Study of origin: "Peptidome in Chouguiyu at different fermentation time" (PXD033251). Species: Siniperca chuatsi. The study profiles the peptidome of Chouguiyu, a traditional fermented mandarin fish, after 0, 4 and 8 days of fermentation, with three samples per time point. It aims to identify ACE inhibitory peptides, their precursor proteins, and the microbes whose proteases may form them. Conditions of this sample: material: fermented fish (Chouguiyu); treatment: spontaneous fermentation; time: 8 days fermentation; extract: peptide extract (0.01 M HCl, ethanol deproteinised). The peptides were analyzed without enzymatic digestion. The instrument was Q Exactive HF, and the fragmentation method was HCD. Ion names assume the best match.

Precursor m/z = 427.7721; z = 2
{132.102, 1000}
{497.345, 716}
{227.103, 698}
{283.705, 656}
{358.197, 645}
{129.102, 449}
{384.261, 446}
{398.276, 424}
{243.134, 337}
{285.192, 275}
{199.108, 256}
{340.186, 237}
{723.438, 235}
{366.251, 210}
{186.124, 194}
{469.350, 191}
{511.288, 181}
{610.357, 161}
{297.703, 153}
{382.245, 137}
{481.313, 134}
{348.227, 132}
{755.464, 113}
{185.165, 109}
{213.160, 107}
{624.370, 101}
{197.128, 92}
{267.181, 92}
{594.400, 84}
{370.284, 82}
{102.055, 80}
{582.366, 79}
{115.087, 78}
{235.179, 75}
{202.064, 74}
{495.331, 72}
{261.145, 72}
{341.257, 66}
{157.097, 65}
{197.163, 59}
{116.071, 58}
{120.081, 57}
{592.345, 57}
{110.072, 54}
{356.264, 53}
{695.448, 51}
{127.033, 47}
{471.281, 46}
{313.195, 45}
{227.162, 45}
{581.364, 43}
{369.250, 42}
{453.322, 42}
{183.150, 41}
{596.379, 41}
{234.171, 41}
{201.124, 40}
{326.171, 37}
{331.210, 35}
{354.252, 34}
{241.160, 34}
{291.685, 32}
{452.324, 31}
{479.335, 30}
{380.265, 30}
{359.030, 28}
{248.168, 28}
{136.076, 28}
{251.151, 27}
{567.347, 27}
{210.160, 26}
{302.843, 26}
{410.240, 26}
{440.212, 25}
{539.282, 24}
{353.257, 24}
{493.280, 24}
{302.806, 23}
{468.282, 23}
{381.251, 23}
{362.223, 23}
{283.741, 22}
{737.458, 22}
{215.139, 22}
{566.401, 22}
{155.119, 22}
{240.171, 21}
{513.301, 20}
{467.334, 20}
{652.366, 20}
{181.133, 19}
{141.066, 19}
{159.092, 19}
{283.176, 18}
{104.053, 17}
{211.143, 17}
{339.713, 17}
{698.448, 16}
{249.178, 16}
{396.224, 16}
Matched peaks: y1 132.10; y2 261.15; y3 358.20; y4 471.28; y6 698.45; y7 755.46; b2 157.10; b3 285.19; b4 384.26; b5 497.35; b5(2+) 249.18; b6 594.40; b6(2+) 297.70; b7 723.44; b7(2+) 362.22; y2-H2O 243.13; y3-H2O 340.19; y7-H2O 737.46; b3-H2O 267.18; b4-H2O 366.25; b5-H2O 479.34; b5-H2O(2+) 240.17; a2 129.10; a4 356.26; a5 469.35; a6 566.40; a7 695.45; internal-IP-CO 183.15; internal-VI-CO 185.17; internal-GK 186.12; internal-PE-CO 199.11; internal-IP 211.14; internal-VI 213.16; internal-PE 227.10; internal-KVI 341.26; internal-GKVI 398.28; imm(E) 102.06
Leading candidate: VGKVIPEL
Certainty: very strong, 99%
Competing matches: n/a
Mods: none
Calculated monoisotopic mass: 853.5273 Da
Precursor mass error: +2.7 ppm
Share of listed intensity explained: 68%
Backbone bonds with an ion: 7 of 7
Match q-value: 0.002
Stretches of unproven order: none